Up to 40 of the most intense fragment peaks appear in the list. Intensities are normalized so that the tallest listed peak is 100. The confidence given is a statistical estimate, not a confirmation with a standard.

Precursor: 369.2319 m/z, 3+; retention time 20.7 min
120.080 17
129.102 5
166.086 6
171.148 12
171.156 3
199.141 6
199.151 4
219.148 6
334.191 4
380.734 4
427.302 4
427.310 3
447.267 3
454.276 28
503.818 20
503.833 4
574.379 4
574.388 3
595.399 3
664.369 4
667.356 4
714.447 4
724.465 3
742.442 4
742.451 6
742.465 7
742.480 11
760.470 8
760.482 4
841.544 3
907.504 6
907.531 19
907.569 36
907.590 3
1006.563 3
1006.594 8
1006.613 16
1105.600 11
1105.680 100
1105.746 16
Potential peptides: {"VVFGKKLPAF": "very high"}
Formula: C56H88N12O11; Calculated monoisotopic mass: 1104.6696 Da; Mass error: +3.9 ppm; Intensity explained: 58%; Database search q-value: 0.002; Species: Homo sapiens; Measured neutral mass: 1104.674 Da; Stretches of unproven order: G4-K6, L7-A9
Assignments:
120.080 17 imm F
129.102 5 unknown
166.086 6 y1
171.148 12 a2
171.156 3 unknown
199.141 6 b2
199.151 4 unknown
219.148 6 unknown
334.191 4 unknown
380.734 4 y7²⁺
427.302 4 GKKL internal
427.310 3 unknown
447.267 3 y4
454.276 28 y8²⁺
503.818 20 y9²⁺
503.833 4 unknown
574.379 4 unknown
574.388 3 unknown
595.399 3 unknown
664.369 4 unknown
667.356 4 unknown
714.447 4 unknown
724.465 3 unknown
742.442 4 unknown
742.451 6 unknown
742.465 7 unknown
742.480 11 unknown
760.470 8 y7
760.482 4 unknown
841.544 3 unknown
907.504 6 unknown
907.531 19 y8
907.569 36 unknown
907.590 3 unknown
1006.563 3 unknown
1006.594 8 unknown
1006.613 16 y9
1105.600 11 unknown
1105.680 100 precursor
1105.746 16 unknown

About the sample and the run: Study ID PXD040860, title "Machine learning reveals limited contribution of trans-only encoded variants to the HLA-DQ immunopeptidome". Sample source (organism): Homo sapiens. Sample conditions: run type: fraction series; strain: IHW09063; material: HLA-homozygous B lymphoblastoid cells; medium: RPMI with 15% fetal bovine serum and sodium pyruvate; extract: HLA-DQ-bound peptides (SPVL3 antibody affinity eluate); fraction: RP-HPLC fraction 22. These are peptides measured without any protease digest. Source instrument: TripleTOF 5600.